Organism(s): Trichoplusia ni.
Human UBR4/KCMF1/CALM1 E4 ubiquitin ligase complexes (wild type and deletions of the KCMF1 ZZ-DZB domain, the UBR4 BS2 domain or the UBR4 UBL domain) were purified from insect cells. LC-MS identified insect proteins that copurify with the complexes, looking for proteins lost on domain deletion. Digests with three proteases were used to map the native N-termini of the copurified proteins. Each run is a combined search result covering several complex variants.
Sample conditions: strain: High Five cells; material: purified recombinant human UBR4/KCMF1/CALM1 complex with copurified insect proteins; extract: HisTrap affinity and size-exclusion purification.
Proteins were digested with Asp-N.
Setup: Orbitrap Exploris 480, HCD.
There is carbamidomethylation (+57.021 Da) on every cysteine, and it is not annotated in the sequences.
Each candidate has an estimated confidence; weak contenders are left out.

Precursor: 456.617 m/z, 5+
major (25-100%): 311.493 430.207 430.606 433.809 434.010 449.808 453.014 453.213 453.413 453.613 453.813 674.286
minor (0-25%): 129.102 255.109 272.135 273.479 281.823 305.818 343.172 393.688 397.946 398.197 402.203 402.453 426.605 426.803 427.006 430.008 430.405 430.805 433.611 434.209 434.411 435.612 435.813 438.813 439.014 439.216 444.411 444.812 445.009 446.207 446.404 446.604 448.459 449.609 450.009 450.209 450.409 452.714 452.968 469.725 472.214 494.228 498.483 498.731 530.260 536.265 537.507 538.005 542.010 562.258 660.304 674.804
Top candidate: DRAESDKERMETRDRDRN
Conf.: highly likely
Elemental formula: C86H147N35O36S; Backbone bonds with an ion: 5 of 17; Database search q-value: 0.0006; Protein: Protein PRRC2C-like (LOC113493000, A0A7E5VE28); Location: 499-516; Neutral mass: 2278.049 Da; Residues whose order the peaks leave open: S5-E11, T12-N18
Annotated peaks:
ion	m/z
b2-NH3+	255.11
b2+	272.14
y7+++	311.49
b3+	343.17
y17^5	433.61
y17^5 isotope	433.81
y17^5 2nd isotope	434.01
y17^5 3rd isotope	434.21
p-H2O^5	453.01
p-NH3^5	453.21
p-NH3^5 isotope	453.41
p-NH3^5 2nd isotope	453.61
p-NH3^5 3rd isotope	453.81
b4+	472.21